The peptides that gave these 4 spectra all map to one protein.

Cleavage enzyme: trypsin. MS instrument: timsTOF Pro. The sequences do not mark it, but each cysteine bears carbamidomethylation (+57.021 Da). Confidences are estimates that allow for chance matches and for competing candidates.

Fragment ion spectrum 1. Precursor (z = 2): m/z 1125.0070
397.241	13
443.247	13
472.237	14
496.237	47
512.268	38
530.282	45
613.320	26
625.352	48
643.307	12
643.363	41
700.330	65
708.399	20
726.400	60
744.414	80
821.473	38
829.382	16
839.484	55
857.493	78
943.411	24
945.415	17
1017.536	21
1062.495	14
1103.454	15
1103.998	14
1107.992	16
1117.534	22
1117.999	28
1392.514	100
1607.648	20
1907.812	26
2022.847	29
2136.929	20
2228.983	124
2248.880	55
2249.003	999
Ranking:
1) ILDTSLTICECNEGFYGEK (prob. 99%)
Fragment assignments:
443.25,b4
496.24,y4
512.27,b5-H2O
530.28,b5
625.35,b6-H2O
643.31,y5
643.36,b6
700.33,y6
726.40,b7-H2O
744.41,b7
829.38,y7
839.48,b8-H2O
857.49,b8
943.41,y8
945.42,y16-H2O^2
1017.54,b9
1103.45,y9
1392.51,y11
1907.81,y16
2022.85,y17
2249.00,parent

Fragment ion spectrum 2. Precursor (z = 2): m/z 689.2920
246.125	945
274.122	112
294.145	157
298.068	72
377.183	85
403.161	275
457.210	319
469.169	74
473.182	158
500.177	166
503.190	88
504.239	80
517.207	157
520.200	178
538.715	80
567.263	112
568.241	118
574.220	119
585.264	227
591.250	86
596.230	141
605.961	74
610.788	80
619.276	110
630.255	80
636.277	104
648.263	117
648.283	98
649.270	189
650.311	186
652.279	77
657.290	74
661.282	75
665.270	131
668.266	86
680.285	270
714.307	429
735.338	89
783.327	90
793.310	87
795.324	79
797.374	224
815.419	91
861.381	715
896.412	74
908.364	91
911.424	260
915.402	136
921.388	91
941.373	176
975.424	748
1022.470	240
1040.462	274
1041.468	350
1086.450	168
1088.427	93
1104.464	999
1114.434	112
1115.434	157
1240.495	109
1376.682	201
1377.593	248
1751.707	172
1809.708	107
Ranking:
1) CIENFEQYM[+15.9949]K (prob. 99%)
Fragment assignments:
246.13,a2
274.12,b2
294.15,y2
403.16,b3
457.21,y3
500.18,b4-NH3
517.21,b4
520.20,internal-ENFE
568.24,y4-NH3
585.26,y4
650.31,y5-CH4SO
657.29,parent-CH4SO^2
680.29,parent-H2O^2
714.31,y5
793.31,b6
861.38,y6
911.42,y7-CH4SO
921.39,b7
975.42,y7
1040.46,y8-CH4SO
1041.47,y8-CH4SO iso1
1086.45,y8-H2O
1104.46,y8

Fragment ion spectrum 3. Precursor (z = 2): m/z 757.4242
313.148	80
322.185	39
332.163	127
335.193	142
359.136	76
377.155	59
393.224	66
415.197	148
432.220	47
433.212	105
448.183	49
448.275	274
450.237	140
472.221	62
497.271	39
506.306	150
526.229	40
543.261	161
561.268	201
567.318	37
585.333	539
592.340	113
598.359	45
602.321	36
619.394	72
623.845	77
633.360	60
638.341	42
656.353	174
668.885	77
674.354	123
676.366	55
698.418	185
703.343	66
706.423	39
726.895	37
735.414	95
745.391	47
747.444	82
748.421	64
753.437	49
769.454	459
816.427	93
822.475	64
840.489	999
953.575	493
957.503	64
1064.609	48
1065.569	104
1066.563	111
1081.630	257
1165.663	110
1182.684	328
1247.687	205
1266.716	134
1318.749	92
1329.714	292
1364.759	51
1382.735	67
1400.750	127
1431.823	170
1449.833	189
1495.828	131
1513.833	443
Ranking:
1) LAM[+15.9949]TQIAAIHISTK (prob. 99%)
Fragment assignments:
322.19,internal-AIH
332.16,b3
335.19,y3
393.22,internal-AAIH
415.20,b4-H2O
433.21,b4
448.18,internal-AM[+15.9949]TQ
448.28,y4
497.27,b5-CH4SO
543.26,b5-H2O
561.27,b5
567.32,y5-H2O
585.33,y5
674.35,b6
698.42,y6
745.39,b7
748.42,parent-H2O^2
769.45,y7
816.43,b8
822.48,y8-H2O
840.49,y8
953.58,y9
1064.61,y10-NH3
1066.56,b10
1081.63,y10
1165.66,y11-NH3
1182.68,y11
1329.71,y12
1382.74,y13-H2O
1400.75,y13
1513.83,parent

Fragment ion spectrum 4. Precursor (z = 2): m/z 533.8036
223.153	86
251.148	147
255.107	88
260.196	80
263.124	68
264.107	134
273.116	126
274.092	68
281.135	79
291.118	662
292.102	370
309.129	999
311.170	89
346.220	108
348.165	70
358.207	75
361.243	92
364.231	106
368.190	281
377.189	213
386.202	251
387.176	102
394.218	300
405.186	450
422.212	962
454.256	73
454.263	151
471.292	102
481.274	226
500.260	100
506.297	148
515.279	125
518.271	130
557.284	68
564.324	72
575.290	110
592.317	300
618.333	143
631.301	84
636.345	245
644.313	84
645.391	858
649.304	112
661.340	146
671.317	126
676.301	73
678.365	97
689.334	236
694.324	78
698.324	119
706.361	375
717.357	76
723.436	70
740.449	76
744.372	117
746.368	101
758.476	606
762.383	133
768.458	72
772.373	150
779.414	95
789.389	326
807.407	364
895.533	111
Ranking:
1) GNHLIGNTIK (prob. 99%)
Fragment assignments:
223.15,internal-HL-CO
251.15,internal-HL
255.11,internal-GNT-H2O
260.20,y2
273.12,internal-GNT
281.14,a3
291.12,b3-H2O
292.10,b3-NH3
309.13,b3
361.24,y3
364.23,internal-HLI
386.20,internal-IGNT
394.22,a4
405.19,b4-NH3
422.21,b4
515.28,y5-NH3
518.27,b5-NH3
564.32,a6
575.29,b6-NH3
592.32,b6
645.39,y6
678.37,a7
689.33,b7-NH3
706.36,b7
758.48,y7
779.41,a8
807.41,b8
895.53,y8

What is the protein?
EGF-like domain-containing protein (LOC106606371, A0A1S3S0Q1, Salmo salar).

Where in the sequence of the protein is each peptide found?
CIENFEQYMK (273-282), GNHLIGNTIK (352-361), LAMTQIAAIHISTK (399-412), ILDTSLTICECNEGFYGEK (463-481).

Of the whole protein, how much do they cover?
53/512 residues (10%).